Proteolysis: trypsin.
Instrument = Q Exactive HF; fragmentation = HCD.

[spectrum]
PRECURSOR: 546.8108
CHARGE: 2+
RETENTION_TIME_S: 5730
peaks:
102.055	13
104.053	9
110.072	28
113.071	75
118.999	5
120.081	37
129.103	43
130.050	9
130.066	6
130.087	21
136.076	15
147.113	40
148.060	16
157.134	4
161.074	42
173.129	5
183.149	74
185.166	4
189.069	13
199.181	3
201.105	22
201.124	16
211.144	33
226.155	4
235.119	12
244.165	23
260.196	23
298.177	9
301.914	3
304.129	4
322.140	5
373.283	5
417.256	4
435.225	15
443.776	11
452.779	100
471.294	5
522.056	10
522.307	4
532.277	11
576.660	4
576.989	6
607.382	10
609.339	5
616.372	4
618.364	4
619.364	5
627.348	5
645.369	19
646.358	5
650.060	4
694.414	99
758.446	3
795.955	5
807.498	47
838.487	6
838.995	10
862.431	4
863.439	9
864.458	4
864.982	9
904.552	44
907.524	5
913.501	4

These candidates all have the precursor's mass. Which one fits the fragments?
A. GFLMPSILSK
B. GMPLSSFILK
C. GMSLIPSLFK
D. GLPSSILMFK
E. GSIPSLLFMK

Which one? B, GMPLSSFILK.

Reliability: 0.95
Fragment ions: 104.053 is immonium M, 120.081 is immonium F, 129.103 is y1-H2O, 130.087 is y1-NH3, 147.113 is y1, 161.074 is a2, 173.129 is internal LS-CO, 183.149 is internal PL-CO, 189.069 is b2, 201.124 is internal LS, 211.144 is internal PL, 260.196 is y2, 298.177 is internal PLS, 304.129 is internal SSF-H2O, 322.140 is internal SSF, 373.283 is y3, 435.225 is internal LSSF, 443.776 is y8-H2O++, 452.779 is y8++, 532.277 is internal PLSSF, 607.382 is y5, 694.414 is y6, 807.498 is y7, 904.552 is y8